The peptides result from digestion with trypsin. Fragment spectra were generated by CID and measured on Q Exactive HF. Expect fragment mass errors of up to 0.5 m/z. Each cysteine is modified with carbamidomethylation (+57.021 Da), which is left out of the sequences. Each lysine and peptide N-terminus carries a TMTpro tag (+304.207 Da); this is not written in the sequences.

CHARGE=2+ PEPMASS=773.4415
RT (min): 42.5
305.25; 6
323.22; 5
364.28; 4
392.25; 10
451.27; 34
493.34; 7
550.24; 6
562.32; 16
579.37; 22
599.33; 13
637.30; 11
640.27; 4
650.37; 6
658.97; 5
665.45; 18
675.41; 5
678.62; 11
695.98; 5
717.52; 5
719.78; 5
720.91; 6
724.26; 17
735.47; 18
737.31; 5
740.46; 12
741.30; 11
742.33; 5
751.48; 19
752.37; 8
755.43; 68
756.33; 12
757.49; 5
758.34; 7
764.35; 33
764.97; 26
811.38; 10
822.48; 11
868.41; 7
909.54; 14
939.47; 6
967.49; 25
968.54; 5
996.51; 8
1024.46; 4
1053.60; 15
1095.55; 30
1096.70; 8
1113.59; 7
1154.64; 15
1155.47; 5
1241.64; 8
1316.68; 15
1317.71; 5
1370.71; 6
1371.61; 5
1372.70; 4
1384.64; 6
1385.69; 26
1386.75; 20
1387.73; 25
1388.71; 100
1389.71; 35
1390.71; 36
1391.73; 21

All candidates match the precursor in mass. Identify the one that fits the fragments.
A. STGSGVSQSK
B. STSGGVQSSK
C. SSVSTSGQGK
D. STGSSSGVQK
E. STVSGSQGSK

Answer: D
Series b and y, matched ions: 10 for A, 8 for B, 6 for C, 18 for D and 6 for E.

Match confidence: 99%
Annotation: 451.27 [y1]; 579.37 [y2]; 678.62 [y3]; 735.47 [y4]; 822.48 [y5]; 909.54 [y6]; 996.51 [y7]; 1053.60 [y8]; 1154.64 [y9]; 392.25 [b1]; 493.34 [b2]; 550.24 [b3]; 637.30 [b4]; 724.26 [b5]; 811.38 [b6]; 868.41 [b7]; 967.49 [b8]; 1095.55 [b9]; 562.32 [y2-NH3]; 717.52 [y4-H2O]; 364.28 [a1]; 939.47 [a8]; 764.35 [precursor-H2O 2+]; 968.54 [b8 13C]; 1096.70 [b9 13C]; 1155.47 [y9 13C]